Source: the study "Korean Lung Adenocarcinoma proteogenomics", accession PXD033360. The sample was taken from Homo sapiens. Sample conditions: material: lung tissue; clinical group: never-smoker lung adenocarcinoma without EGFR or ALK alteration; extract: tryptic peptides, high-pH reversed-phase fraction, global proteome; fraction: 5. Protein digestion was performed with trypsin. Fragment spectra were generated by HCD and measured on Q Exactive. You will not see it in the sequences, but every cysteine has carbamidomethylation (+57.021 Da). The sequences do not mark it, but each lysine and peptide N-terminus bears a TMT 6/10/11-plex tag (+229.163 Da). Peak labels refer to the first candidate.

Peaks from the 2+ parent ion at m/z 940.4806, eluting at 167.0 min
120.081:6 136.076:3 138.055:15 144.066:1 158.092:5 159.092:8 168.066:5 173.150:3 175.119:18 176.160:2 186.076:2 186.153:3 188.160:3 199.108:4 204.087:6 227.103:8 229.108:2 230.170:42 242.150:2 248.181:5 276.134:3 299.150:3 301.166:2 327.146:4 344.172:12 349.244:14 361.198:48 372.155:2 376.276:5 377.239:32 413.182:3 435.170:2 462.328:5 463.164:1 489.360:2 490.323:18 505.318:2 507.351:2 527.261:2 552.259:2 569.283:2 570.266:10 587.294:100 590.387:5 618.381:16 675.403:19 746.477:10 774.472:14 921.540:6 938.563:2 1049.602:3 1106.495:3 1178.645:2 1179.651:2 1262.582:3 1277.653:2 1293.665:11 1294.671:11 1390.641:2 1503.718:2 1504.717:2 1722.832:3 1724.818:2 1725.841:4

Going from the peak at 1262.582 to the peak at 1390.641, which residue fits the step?
The two peaks differ by 128.059; this matches glutamine (Q), residue mass 128.059.

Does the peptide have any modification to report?
No reportable modification.

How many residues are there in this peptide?
The peptide is 13 residues long.

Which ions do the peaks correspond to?
175.119 y1 +R | 361.198 y2 +W | 587.294 y4 +PE | 1106.495 y8 | 1262.582 y10 +GV | 1390.641 y11 +Q | 1503.718 y12 +L | 377.239 b1 +F | 490.323 b2 +L | 618.381 b3 +Q | 675.403 b4 +G | 774.472 b5 +V | 921.540 b6 +F | 1049.602 b7 +Q | 1178.645 b8 +E | 1293.665 b9 +D | 158.092 y1-NH3 | 344.172 y2-NH3 | 569.283 y4-H2O | 570.266 y4-NH3 | 349.244 a1 | 462.328 a2 | 590.387 a3 | 746.477 a5 | 199.108 int. PE-CO | 227.103 int. PE | 242.150 int. LQ | 276.134 int. FQ | 413.182 int. PEW | 120.081 imm. F | 159.092 imm. W | 230.170 whole tag | 1179.651 b8 13C | 1294.671 b9 13C | 1504.717 y12 13C

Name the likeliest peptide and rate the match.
{"FLQGVFQEDPEWR": "firm"}

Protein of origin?
Endoplasmic reticulum aminopeptidase 2 (ERAP2, Q6P179), residues 566 to 578.

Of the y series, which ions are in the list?
y1, y2, y4, y8, y10, y11 and y12.

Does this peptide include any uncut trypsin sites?
No.